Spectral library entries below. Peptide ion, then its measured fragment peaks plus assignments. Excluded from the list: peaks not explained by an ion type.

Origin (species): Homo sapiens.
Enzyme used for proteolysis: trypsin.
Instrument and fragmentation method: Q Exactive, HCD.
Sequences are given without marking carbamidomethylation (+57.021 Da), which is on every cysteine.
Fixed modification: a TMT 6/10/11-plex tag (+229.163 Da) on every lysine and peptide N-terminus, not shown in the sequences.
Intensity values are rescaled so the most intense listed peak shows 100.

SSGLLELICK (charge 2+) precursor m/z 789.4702
230.170 100 cleaved tag
243.134 4 internal LE
258.145 4 internal SGL
289.208 10 a1
317.203 21 b1
356.218 3 internal LLE
376.240 7 a2
376.276 33 y1
404.235 13 b2
413.240 2 internal GLLE
433.261 3 a3
461.256 25 b3
536.307 45 y2
546.346 23 a4
574.340 42 b4
649.391 26 y3
659.426 5 a5
687.424 26 b5
762.475 25 y4
780.468 7 p-H2O++
798.454 2 b6-H2O
816.467 68 b6
891.518 20 y5
901.557 5 a7
929.552 41 b7
1004.602 14 y6
1014.634 3 a8
1042.636 21 b8
1174.708 6 y8
1202.661 3 b9
1261.737 7 y9
Probability: 99%